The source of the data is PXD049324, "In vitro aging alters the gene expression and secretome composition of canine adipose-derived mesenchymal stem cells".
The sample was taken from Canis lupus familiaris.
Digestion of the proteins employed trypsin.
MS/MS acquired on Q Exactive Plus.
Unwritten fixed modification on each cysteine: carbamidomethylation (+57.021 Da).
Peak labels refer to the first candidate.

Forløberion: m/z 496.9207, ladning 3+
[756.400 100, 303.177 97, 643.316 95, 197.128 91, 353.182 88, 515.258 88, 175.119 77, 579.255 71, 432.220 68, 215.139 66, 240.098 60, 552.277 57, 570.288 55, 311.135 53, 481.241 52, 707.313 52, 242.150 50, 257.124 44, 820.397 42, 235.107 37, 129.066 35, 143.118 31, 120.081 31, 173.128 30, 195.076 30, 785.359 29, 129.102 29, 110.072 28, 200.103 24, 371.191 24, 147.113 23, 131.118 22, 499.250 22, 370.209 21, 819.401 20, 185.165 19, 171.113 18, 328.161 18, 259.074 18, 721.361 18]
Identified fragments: y6-CH4SO 756.40 | y2 303.18 | y5-CH4SO 643.32 | b3-H2O 353.18 | y4-CH4SO 515.26 | y1 175.12 | y4 579.26 | y3 432.22 | a2 215.14 | b5-H2O 552.28 | b5 570.29 | b4-H2O 481.24 | y5 707.31 | int(LQ) 242.15 | int(QQ) 257.12 | y6 820.40 | int(AV-CO) 143.12 | int(QA) 200.10 | b3 371.19 | b4 499.25 | int(LQQ) 370.21 | int(AV) 171.11 | int(QQA) 328.16
Best match: ELQQAVLQM(+15.99)EQR
Certainty: firm, 99%
Other candidates: n/a
PTMs: oxidation on M9
Chemical formula: C61H105N19O22S
Theoretical neutral mass: 1487.7402 Da
Error: +0.0 ppm
Matched intensity: 69%
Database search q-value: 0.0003
Source protein: Nucleobindin-1 (NUCB1, A0A8C0N737)
Organism: Canis lupus
Order not shown by the fragments: E1-Q3